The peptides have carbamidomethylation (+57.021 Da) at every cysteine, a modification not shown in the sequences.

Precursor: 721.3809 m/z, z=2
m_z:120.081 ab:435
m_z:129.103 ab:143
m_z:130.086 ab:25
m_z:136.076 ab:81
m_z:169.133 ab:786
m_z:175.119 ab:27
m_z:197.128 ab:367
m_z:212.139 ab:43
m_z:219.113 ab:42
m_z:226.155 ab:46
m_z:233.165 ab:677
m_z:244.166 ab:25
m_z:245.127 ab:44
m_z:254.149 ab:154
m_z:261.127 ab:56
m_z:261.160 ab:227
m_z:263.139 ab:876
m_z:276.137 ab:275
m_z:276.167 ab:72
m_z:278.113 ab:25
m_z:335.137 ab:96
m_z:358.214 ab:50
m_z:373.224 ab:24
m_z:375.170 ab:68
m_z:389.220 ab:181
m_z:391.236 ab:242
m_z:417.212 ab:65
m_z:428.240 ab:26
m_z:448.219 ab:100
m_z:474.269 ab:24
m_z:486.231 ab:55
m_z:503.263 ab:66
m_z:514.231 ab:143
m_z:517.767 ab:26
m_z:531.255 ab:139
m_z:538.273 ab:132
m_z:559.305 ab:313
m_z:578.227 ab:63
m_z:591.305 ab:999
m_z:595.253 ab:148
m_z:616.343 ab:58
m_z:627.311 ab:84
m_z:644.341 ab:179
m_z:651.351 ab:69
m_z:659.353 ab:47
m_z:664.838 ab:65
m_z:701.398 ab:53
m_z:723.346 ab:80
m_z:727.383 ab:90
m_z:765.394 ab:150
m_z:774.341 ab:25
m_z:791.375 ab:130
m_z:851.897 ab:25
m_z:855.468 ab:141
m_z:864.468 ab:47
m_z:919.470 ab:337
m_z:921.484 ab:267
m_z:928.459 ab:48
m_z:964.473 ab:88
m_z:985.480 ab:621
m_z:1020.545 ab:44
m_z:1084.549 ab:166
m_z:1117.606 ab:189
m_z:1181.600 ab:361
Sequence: LFPVGYNLM(ox)KPF
Conf.: confident, 99%
Could also be: nothing close
PTMs: oxidation on M9
Chemical formula: C71H104N14O16S
Calculated monoisotopic mass: 1440.7475 Da
Organism: Homo sapiens
Observed mass: 1440.747 Da
Order taken from the database: P11-F12
Assigned peaks:
ion	m/z
y10++	591.305
y2	263.139
internal-PV-CO	169.133
a2	233.165
y8	985.480
Imm-F	120.081
internal-PV	197.128
y10	1181.600
y10-CH4SO++	559.305
internal-M(ox)K	276.137
y8-CH4SO	921.484
y3	391.236
b2	261.160
y10-CH4SO	1117.606
internal-LM(ox)K	389.220
internal-PVGYNL	644.341
y9	1084.549
internal-PVG	254.149
y6	765.394
internal-PVGYN	531.255
y4	538.273
internal-GYNL	448.219
internal-GYN	335.137
Imm-Y	136.076
y5	651.351
internal-NLM(ox)	375.170
internal-NLM(ox)K	503.263
y11++	664.838
internal-PVGY	417.212
internal-LM(ox)	261.127
y6-CH4SO	701.398
b3	358.214
y7	928.459
b6-H2O	659.353
internal-KP	226.155
y2-H2O	245.127
y9-CH4SO	1020.545
internal-YN	278.113
y4-CH4SO	474.269
y3-H2O	373.224

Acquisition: Material from Homo sapiens was analysed. Fragment ions were generated by HCD.